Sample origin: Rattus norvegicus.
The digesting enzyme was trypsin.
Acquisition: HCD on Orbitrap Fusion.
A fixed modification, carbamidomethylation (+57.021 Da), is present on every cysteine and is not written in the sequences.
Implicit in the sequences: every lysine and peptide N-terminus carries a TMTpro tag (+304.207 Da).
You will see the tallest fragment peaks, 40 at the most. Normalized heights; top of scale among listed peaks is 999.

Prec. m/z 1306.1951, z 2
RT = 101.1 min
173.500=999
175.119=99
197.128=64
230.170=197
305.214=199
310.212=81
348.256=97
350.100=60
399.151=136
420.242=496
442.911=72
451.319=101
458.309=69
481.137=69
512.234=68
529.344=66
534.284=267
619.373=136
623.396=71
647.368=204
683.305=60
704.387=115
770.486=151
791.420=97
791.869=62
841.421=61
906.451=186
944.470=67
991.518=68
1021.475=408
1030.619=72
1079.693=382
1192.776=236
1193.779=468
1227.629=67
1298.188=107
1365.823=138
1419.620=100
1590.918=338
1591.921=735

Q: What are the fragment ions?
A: y1+ at 175.119 | PV internal at 197.128 | intact tag at 305.214 | IPV internal at 310.212 | DPEG internal at 399.151 | b1+ at 420.242 | y4+ at 458.309 | PEGDI internal at 512.234 | y5+ at 529.344 | b2+ at 534.284 | a3+ at 619.373 | b3+ at 647.368 | b4+ at 704.387 | y7+ at 770.486 | b5+ at 791.420 | b6+ at 906.451 | b7+ at 1021.475 | y10+ at 1079.693 | y11+ at 1192.776 | b11+ at 1419.620 | y15+ at 1590.918

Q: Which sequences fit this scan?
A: DNLGSDDPEGDIPVLLQAVLAR, 99%

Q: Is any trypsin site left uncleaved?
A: No.

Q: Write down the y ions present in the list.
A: y1, y4, y5, y7, y10, y11 and y15.